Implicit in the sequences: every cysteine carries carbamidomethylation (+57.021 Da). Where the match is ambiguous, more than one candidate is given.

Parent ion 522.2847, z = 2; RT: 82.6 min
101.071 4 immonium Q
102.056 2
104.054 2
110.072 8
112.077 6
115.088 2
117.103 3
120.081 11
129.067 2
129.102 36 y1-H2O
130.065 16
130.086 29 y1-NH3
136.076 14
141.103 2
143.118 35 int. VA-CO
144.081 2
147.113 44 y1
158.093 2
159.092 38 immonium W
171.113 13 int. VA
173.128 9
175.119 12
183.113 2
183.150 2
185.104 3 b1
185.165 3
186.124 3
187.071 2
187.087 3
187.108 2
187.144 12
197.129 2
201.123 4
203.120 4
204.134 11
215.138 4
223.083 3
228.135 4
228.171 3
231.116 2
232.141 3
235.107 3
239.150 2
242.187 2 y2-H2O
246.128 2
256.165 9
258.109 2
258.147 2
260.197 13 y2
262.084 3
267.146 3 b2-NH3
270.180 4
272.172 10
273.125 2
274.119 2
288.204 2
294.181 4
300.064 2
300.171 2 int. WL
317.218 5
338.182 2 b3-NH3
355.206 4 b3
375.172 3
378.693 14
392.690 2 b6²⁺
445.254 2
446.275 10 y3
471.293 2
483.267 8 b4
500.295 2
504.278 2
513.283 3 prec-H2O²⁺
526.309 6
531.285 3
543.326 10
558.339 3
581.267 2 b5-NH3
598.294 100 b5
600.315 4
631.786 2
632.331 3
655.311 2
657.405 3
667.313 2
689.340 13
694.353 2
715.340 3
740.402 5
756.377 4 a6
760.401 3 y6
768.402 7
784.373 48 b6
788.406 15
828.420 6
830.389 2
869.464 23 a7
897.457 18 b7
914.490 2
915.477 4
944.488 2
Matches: {"(+27.99)-RVAQDWLK": "80%"}
Neutral mass: 1042.555 Da

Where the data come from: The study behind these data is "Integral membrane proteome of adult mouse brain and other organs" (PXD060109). Sample species: Mus musculus. Sample details: genotype: wild type; material: skeletal muscle; extract: integral membrane fraction (carbonate-extracted); time: adult. Proteins were digested with trypsin.